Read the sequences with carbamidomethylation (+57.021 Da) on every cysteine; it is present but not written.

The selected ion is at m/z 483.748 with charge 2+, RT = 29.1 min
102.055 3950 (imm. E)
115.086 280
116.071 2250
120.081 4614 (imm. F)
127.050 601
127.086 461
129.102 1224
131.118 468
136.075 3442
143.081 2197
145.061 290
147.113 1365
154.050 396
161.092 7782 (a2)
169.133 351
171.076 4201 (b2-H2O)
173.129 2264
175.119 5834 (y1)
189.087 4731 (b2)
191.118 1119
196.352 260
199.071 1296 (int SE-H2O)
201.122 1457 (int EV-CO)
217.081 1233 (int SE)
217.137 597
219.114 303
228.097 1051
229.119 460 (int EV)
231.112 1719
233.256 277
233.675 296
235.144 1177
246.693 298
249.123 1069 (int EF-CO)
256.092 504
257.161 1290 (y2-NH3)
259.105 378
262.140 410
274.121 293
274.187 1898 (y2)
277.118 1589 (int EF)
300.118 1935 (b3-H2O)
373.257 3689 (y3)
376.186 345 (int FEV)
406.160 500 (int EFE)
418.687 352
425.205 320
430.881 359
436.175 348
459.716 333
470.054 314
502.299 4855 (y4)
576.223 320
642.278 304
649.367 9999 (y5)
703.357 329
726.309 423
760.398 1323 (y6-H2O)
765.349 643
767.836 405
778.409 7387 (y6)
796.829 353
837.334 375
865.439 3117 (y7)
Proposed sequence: TSEFEVVR - 99%
Mods: none; Calculated mass: 965.4818 Da; Observed mass: 965.481 Da

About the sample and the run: Sample: Oryza sativa. Conditions of this sample: material: etiolated seedlings; treatment: ethylene; dose: 10 μL/L; time: 8 h ethylene, 2-day-old seedlings; extract: GFP-Trap immunoprecipitation. Enzyme used for proteolysis: trypsin. Analysis was carried out on Q Exactive.